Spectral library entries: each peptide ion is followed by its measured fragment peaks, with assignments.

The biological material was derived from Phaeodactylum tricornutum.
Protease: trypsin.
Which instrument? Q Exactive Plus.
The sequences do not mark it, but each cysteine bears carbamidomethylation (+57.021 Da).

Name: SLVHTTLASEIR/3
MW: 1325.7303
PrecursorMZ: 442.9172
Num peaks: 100
101.071 14
102.055 22 imm E
110.071 79 imm H
112.087 8 imm R-17
115.087 7
116.070 8
120.081 100
127.086 12
129.102 88
130.065 6
130.086 24
136.075 48
141.065 11
141.102 7
142.061 4
143.117 44
147.112 27
149.044 7
153.102 7
155.081 14
155.117 8
157.133 20
158.092 18 y_1-17
159.076 16
159.080 5
159.091 18
166.061 12
167.055 11
169.096 9
169.133 6
171.112 62
173.091 7
173.128 91 a_2
175.118 86 y_1
183.113 13 b_2-18
183.148 10
184.071 9
185.055 10
185.091 12
185.128 14
185.164 30
187.071 9
187.107 9
187.143 10
189.086 8
197.128 13
199.107 20
199.180 18
200.139 4
201.123 27 b_2
204.134 24
209.140 7
213.159 6
215.138 14
217.080 7
220.107 10
221.083 14
226.118 6
229.093 9
230.077 26
230.149 8
234.144 15
237.134 38
239.094 39
239.113 7
244.092 8
254.150 8
271.175 18 y_2-17
288.202 73 y_2
293.668 10
298.139 7
299.061 7
299.170 8
301.185 12
317.216 9
338.181 9 internal VHT
344.193 9
353.158 7
371.170 14
392.720 37
417.244 16 y_3
437.250 8 b_4
456.294 31
470.309 17
483.295 9
483.791 9
504.275 68 y_4
557.300 12 y_5-18
575.311 58 y_5
577.310 8
586.328 18
590.324 10
603.326 14
621.334 24 b_6-18
639.345 11 b_6
673.376 13
685.432 13
687.379 47
789.437 9 y_7
890.486 18 y_8
Conf.: near certain

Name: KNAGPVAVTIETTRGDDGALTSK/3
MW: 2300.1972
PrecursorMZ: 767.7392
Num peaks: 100
158.091 16 internal NA-28
159.076 15
169.096 8
169.133 36 internal PV-28
171.075 7
175.118 23
181.096 7
183.112 16 internal VT-18
186.087 33 internal NA
187.143 7
197.127 27 internal PV
198.124 7
201.122 8 internal VT
208.107 26
209.091 23
216.134 25 y_2-18
226.117 69 b_2-17
234.144 100 y_2
240.133 16
243.144 31 b_2
254.149 21 internal GPV
258.144 18
268.165 27 internal PVA
296.169 19 b_3-18
297.155 26 b_3-17
297.191 22
314.181 21 b_3
315.201 39
325.183 28 internal AGPV
335.191 76 y_3
354.175 25 b_4-17
371.202 24 b_4
396.221 18
424.253 7
448.274 22 y_4
469.241 16
493.237 10
559.295 7
567.316 8 b_6
576.334 60 y_6
611.303 7 y_12^2
621.334 7 b_7-17
638.356 15 b_7
691.360 31 y_7
737.427 8 b_8
756.059 9
758.367 7
761.734 9 precursor-18^3
762.062 61 precursor-17^3
782.892 32 y_15^2
790.406 20
805.921 7 b_16^2
832.423 32 y_16^2
838.469 7 b_9
863.426 35
867.947 47 y_17^2
874.432 7
888.425 15
892.453 9
913.474 8
913.969 16
917.981 9
919.453 8
927.464 36 b_19^2
966.005 60 y_19^2
970.013 9
984.003 23 b_20^2
984.507 31 b_20^2+i
986.013 9 y_20-17^2
989.448 17
994.517 63 y_20^2
1016.471 7
1021.032 9 y_21-18^2
1021.532 21 y_21-17^2
1026.034 8 b_21-17^2
1030.040 57 y_21^2
1035.035 7
1078.549 15 y_22-17^2
1087.062 55 y_22^2
1087.556 86 y_22^2+i
1088.532 15
1089.496 9
1093.027 16
1159.546 9
1221.612 7 y_12
1230.590 8
1332.618 7 y_13-18
1350.638 27 y_13
1355.694 8
1400.689 8
1412.703 7
1463.727 24 y_14
1483.734 23
1484.765 7
1546.768 6 y_15-18
1564.772 42 y_15
1663.843 24 y_16
1725.843 8
1734.901 24 y_17
1735.875 17
Conf.: near certain

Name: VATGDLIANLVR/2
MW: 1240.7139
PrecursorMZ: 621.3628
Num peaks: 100
86.097 100 imm L/I
87.056 5 imm N
101.071 9
102.055 9
110.071 11
115.087 4
120.081 43
129.066 4
129.102 24
130.065 3
130.086 4
131.081 5 internal TG-28
136.075 25
141.066 4 internal TG-18
141.102 4
143.118 44 a_2
145.097 5 internal AT-28
147.112 8
155.081 3 internal AT-18
157.133 4 internal IA-28
158.092 5 y_1-17
159.076 9 internal TG
159.091 7
159.113 3
169.097 6
169.133 4
171.112 42 b_2
173.092 8 internal AT
173.128 4
175.119 38 y_1
183.112 4
183.149 8
185.091 3
185.128 3 internal IA
185.164 10 internal LV-28
186.087 3 internal AN
187.107 7
187.144 6
193.097 9
197.128 6
199.180 4 internal LI-28
200.140 5 internal NL-28
201.086 4
201.123 10 internal DL-28
211.144 4
212.103 12 internal ATG-18
213.160 5 internal LV
215.138 8
227.174 4 internal LI
228.134 5 internal NL
229.117 7 internal DL
230.113 4 internal ATG
233.165 4
240.134 4
254.149 5 b_3-18
256.092 5 internal TGD-18
257.160 5 y_2-17
258.143 4
272.159 9 b_3
274.102 34 internal TGD
274.186 8 y_2
282.144 6
284.088 3
286.139 6 internal GDL
299.170 5 internal IAN
300.154 6
325.187 3
327.128 4
345.139 5 internal ATGD
359.194 5
369.177 5
371.189 4
387.187 9 internal TGDL
387.270 5 y_3
426.197 7 b_5-18
440.212 7
444.206 3 b_5
490.277 3
501.314 13 y_4
512.269 3
539.279 4 b_6-18
557.298 5
562.824 5 y_11-18^2
572.350 69 y_5
589.341 3
685.433 48 y_6
704.365 4
798.518 33 y_7
817.456 5
872.474 5
913.545 15 y_8
931.497 4
932.504 8
943.507 4
970.565 33 y_9
995.553 4
1028.550 6
1045.561 3
1071.614 36 y_10
1142.645 11 y_11
Conf.: near certain

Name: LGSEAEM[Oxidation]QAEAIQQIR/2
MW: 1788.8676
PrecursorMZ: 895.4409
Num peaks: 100
129.102 9
136.075 7
145.060 7 internal GS
147.112 3
165.068 3
171.112 16 b_2
175.118 46 y_1
185.128 3 internal AI
189.087 5 internal SE-28
199.070 8 internal SE-18
201.087 19 internal EA
212.103 3
213.123 4
215.139 4
217.081 12 internal SE
240.133 11 b_3-18
242.149 6 internal IQ
256.091 12 internal GSE-18
258.144 19 b_3
259.074 6 internal EM[Oxidation]-18
270.108 8 internal SEA-18
271.175 3 y_2-17
274.102 11 internal GSE
276.100 13 internal M[Oxidation]Q
277.083 7 internal EM[Oxidation]
288.118 12 internal SEA
288.202 23 y_2
306.144 5
312.120 5
324.155 4
327.129 10
341.182 7
345.139 16 internal GSEA
347.138 3 internal M[Oxidation]QA
348.121 7 internal AEM[Oxidation]
351.164 7
359.191 5 a_4
369.176 16 b_4-18
387.132 9
387.186 9 b_4
399.150 4
399.235 4 y_3-17
412.218 4
413.201 6
416.260 32 y_3
430.231 7 a_5
440.215 11 b_5-18
456.169 6
458.169 4
458.222 5 b_5
459.153 5
474.179 7
476.178 9 internal AEM[Oxidation]Q
526.308 5 y_4-18
527.293 8 y_4-17
542.244 4
544.318 78 y_4
547.215 4
551.246 5
559.270 3 a_6
569.256 9 b_6-18
587.267 4 b_6
657.402 40 y_5
670.299 9 b_7-64
698.283 3
716.293 4 b_7-18
728.439 76 y_6
734.304 5 b_7
751.327 5
798.360 5 b_8-64
839.467 6 y_7-18
844.355 3 b_8-18
854.927 4
857.482 88 y_7
862.361 4 b_8
863.448 6
863.939 4
869.399 3 b_9-64
886.924 4 precursor-17^2
915.381 3 b_9-18
928.518 100 y_8
933.394 4 b_9
1038.565 10 y_9-18
1039.552 21 y_9-17
1056.577 66 y_9
1062.441 4 b_10
1112.589 5
1122.593 7
1133.477 4 b_11
1139.614 48 y_10-64
1186.592 5 y_10-17
1203.611 32 y_10
1250.641 6
1251.630 7
1268.656 43 y_11-64
1304.690 3
1315.638 3 y_11-17
1332.654 22 y_11
1339.689 28 y_12-64
1403.689 16 y_12
Conf.: near certain

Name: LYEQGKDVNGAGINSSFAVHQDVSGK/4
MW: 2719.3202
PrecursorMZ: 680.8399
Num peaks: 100
200.139 8
202.081 7
204.134 12 y_2
211.108 5
214.154 6
221.128 8
228.134 18
230.077 13
233.164 89
249.159 51 a_2
261.159 53
277.154 19 b_2
289.162 5
291.167 13 y_3
308.170 6
324.100 8
328.077 7
338.684 11
343.161 5
345.103 61
369.199 27
370.686 6
379.200 5
390.234 9 y_4
395.227 11
395.723 6
402.123 6
402.243 7
416.190 10
424.224 8
430.192 9
451.768 7
452.220 10
457.253 6
458.187 29
459.268 11
475.729 7
482.283 26
497.723 59
505.262 5 y_5
508.311 13
544.281 7 y_10^2
554.264 23
557.254 7
570.298 8
571.272 12
587.795 6 y_11^2
588.307 18
598.297 5
613.802 13
619.293 5
622.846 7
623.349 11
627.798 45
631.321 14 y_12^2
631.825 21 y_12^2+i
633.318 11 y_6
654.319 38
659.336 5
663.331 5
671.353 12
671.854 16
672.350 18
676.363 41
688.329 10 y_13^2
689.350 5
732.426 6
740.367 27
753.363 5 y_7-17
770.377 27 y_7
772.410 5
773.394 8 y_15^2
789.447 50
799.414 5
800.408 6
831.376 58
834.397 6 b_7
850.437 5
869.447 13 y_8
878.435 12
889.452 5
899.480 6
902.531 21
903.414 6
903.571 12
904.436 5
940.488 16 y_9
966.537 5
984.537 5
991.520 8
994.440 100
1087.554 10 y_10
1095.558 5
1107.522 8
1118.552 5
1119.559 5
1174.594 9 y_11
1185.594 5
1261.609 6 y_12
1375.663 10 y_13
Conf.: near certain

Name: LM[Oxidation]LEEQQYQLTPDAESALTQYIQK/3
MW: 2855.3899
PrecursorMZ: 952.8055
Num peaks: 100
197.128 13 b_2-64
199.106 8 internal TP
201.122 8
211.143 18
212.102 8 internal TQ-18
213.086 40 internal PD
213.158 22
215.138 13 internal LT
223.107 13
226.117 9
227.102 8
230.112 11 internal TQ
240.133 9
242.149 15 internal QL
243.133 8 internal LE
244.100 11
251.100 11
257.124 10 internal QQ
257.159 14 y_2-18
258.143 27 y_2-17
261.125 40 b_2
275.170 24 y_2
284.123 40 internal PDA
288.117 8 internal AES
292.128 28 internal QY
322.138 10
326.170 8
343.198 9 internal QLT
368.154 7
374.208 29 b_3
385.170 14 internal TPDA
388.254 20 y_3
390.168 8 internal M[Oxidation]LE
393.174 10 internal TQY
403.158 10
405.211 8 internal YQL
413.165 36 internal PDAE
420.184 12 internal QQY
469.275 32
482.186 8
500.193 10 internal PDAES
503.253 17 b_4
506.261 12 internal YQLT
514.207 9
525.270 9
526.243 8
531.220 9
551.318 30 y_4
553.221 11
571.231 10 internal PDAESA
632.295 15 b_5
662.345 11 y_5-17
666.309 8
679.377 20 y_5
684.316 11
687.403 12
713.332 8
732.369 27 y_13^2
749.347 8
758.430 8
760.349 21 b_6
767.350 9
777.397 9
780.423 54 y_6
785.359 10
829.441 9
840.498 16
855.498 23
870.402 8 b_7-18
871.382 9 b_7-17
888.409 51 b_7
893.507 37 y_7
913.415 10
937.544 100
964.545 22 y_8
968.469 11
969.494 10
987.471 8 b_8-64
1033.494 9
1035.564 10
1050.639 16
1051.565 35 y_9
1076.480 13
1115.531 8 b_9-64
1179.531 21 b_9
1180.609 23 y_10
1189.568 9
1203.637 10
1213.705 11
1251.652 17 y_11
1292.613 11 b_10
1328.583 8
1366.675 15 y_12
1393.670 9 b_11
1394.651 7
1445.727 10 y_13-18
1446.709 10 y_13-17
1463.731 89 y_13
1564.767 14 y_14
1619.823 9
Conf.: near certain